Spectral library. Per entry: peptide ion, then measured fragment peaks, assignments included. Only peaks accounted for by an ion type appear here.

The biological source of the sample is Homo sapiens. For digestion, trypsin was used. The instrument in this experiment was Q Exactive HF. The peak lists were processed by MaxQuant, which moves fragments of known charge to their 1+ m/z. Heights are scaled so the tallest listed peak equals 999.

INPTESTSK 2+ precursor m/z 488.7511
147.113,363 [y1]
211.107,165 [b2-NH3]
228.135,371 [b2]
375.190,436 [y7++]
422.223,197 [y4]
533.260,119 [y5-H2O]
551.266,137 [y5]
652.315,269 [y6]
731.354,135 [y7-H2O]
732.346,280 [y7-NH3]
749.371,999 [y7]
How sure: very high, 99%

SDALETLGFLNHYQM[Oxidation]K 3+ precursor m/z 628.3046
147.113,123 [y1]
157.133,232 [int AL-CO]
175.071,301 [a2]
185.128,163 [int AL]
187.071,50 [int DA]
187.144,281 [int TL-CO]
203.066,999 [b2]
203.102,64 [int ET-CO]
213.087,184 [int ET-H2O]
215.139,189 [int TL]
230.149,99 [y2-CH4SO]
231.099,97 [int ET]
243.134,144 [int LE]
246.108,112 [a3]
256.092,76 [b3-H2O]
272.160,58 [int TLG]
274.103,921 [b3]
294.148,130 [y2]
318.181,61 [int LGF]
326.171,179 [int LET-H2O]
344.182,67 [int LET]
404.196,57 [y3-H2O]
521.272,89 [y4-CH4SO]
585.266,138 [y4]
633.823,80 [y10++]
658.330,122 [y5-CH4SO]
722.324,194 [y5]
748.861,52 [y12++]
772.376,221 [y6-CH4SO]
836.370,165 [y6]
885.453,164 [y7-CH4SO]
949.461,99 [y7]
1032.520,147 [y8-CH4SO]
1089.546,588 [y9-CH4SO]
1096.519,89 [y8]
1153.543,553 [y9]
1202.627,101 [y10-CH4SO]
1367.669,123 [y11]
1432.719,71 [y12-CH4SO]
1478.697,107 [y12-H2O]
How sure: very high, 99%

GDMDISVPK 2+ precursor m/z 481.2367
145.061,77 [a2]
147.113,143 [y1]
159.113,17 [int SV-CO]
173.056,95 [b2]
173.129,24 [int IS-CO]
187.108,15 [int SV]
197.129,12 [int VP]
201.123,75 [int IS]
219.080,85 [int DM-CO]
226.155,155 [y2-H2O]
227.138,12 [y2-NH3]
229.117,64 [int DI]
244.165,999 [y2]
247.074,145 [int DM]
286.086,50 [b3-H2O]
298.140,126 [int DIS-H2O]
304.096,19 [b3]
316.150,64 [int DIS]
343.235,52 [y3]
360.158,26 [int MDI]
362.101,20 [int DMD]
401.111,22 [b4-H2O]
415.221,11 [int DISV]
419.124,38 [b4]
430.265,127 [y4]
447.190,28 [int MDIS]
543.350,145 [y5]
658.377,263 [y6]
961.466,47 [prec]
How sure: very high, 99%

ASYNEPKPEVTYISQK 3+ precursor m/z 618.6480
147.113,227 [y1]
159.076,173 [b2]
199.107,75 [int EP-CO]
201.123,106 [int VT]
216.098,121 [int SQ]
226.082,76 [int NE-H2O]
226.155,682 [int PK]
227.102,135 [int EP]
244.092,155 [int NE]
258.144,205 [y2-NH3]
278.113,194 [int YN]
304.127,87 [b3-H2O]
326.171,135 [int PEV]
330.167,68 [int EVT]
362.203,506 [y3]
475.287,279 [y4]
532.780,146 [y9++]
596.833,90 [y10++]
636.355,69 [y11-H2O++]
638.347,225 [y5]
645.361,102 [y11++]
739.397,312 [y6]
838.461,96 [y7]
1046.543,68 [y9-H2O]
1064.561,999 [y9]
1289.692,127 [y11]
1400.742,137 [y12-H2O]
1532.782,160 [y13]
1695.852,112 [y14]
How sure: very high, 99%

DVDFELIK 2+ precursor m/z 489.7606
147.112,98 [y1]
187.107,999 [a2]
199.180,46 [int LI-CO]
215.102,82 [b2]
215.139,16 [int EL-CO]
227.174,19 [int LI]
235.107,129 [int DF-CO]
242.186,14 [y2-H2O]
243.133,33 [int EL]
249.123,10 [int FE-CO]
260.196,103 [y2]
263.102,183 [int DF]
277.117,63 [int FE]
330.127,17 [b3]
373.280,81 [y3]
374.134,14 [int DFE-H2O]
390.202,45 [int FEL]
392.144,437 [int DFE]
484.308,11 [y4-H2O]
502.323,42 [y4]
505.229,156 [int DFEL]
649.391,82 [y5]
764.416,258 [y6]
How sure: very high, 99%